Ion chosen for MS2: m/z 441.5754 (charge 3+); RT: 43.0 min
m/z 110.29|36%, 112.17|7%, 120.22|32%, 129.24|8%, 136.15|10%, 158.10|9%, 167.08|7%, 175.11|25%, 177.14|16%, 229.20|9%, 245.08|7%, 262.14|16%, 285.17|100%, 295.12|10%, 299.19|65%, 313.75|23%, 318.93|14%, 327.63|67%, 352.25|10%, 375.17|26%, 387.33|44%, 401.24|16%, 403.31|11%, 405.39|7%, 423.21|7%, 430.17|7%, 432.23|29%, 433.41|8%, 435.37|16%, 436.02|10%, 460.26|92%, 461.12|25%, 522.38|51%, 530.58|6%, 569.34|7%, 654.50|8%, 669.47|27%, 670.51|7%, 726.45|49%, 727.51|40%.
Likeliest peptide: RVFGHGFFLSR
Estimated probability: 99%
PTMs: none; Formula: C63H91N19O13; Monoisotopic mass: 1321.7044 Da; Error: -0.0 ppm; Explained intensity: 64%; Bond coverage: 8 of 10; Protein match: Methionine--tRNA ligase (metG, A0AAX3WCV8); Protein positions: 293-303; Precursor neutral mass: 1321.704 Da
Marked peaks:
m/z 110.29|36% (imm. H), 112.17|7% (n/a), 120.22|32% (imm. F), 129.24|8% (n/a), 136.15|10% (n/a), 158.10|9% (y(1)-NH3), 167.08|7% (n/a), 175.11|25% (y(1)), 177.14|16% (n/a), 229.20|9% (n/a), 245.08|7% (y(2)-NH3), 262.14|16% (y(2)), 285.17|100% (n/a), 295.12|10% (n/a), 299.19|65% (b(5)++), 313.75|23% (n/a), 318.93|14% (b(6)-H2O++), 327.63|67% (b(6)++), 352.25|10% (n/a), 375.17|26% (y(3)), 387.33|44% (n/a), 401.24|16% (b(7)++), 403.31|11% (b(3)), 405.39|7% (n/a), 423.21|7% (y(7)-H2O++), 430.17|7% (n/a), 432.23|29% (y(7)++), 433.41|8% (n/a), 435.37|16% (n/a), 436.02|10% (n/a), 460.26|92% (b(4)), 461.12|25% (b(4) iso1), 522.38|51% (y(4)), 530.58|6% (n/a), 569.34|7% (n/a), 654.50|8% (b(6)), 669.47|27% (y(5)), 670.51|7% (y(5) iso1), 726.45|49% (y(6)), 727.51|40% (n/a).

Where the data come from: The sample analysed here came from Methylorubrum extorquens PA1. Sample conditions: strain: PA1; material: bacterial cells. Digestion of the proteins employed trypsin. Instrument used: Orbitrap Fusion. Fragmentation used: HCD. Expect fragment mass errors of up to 0.5 m/z.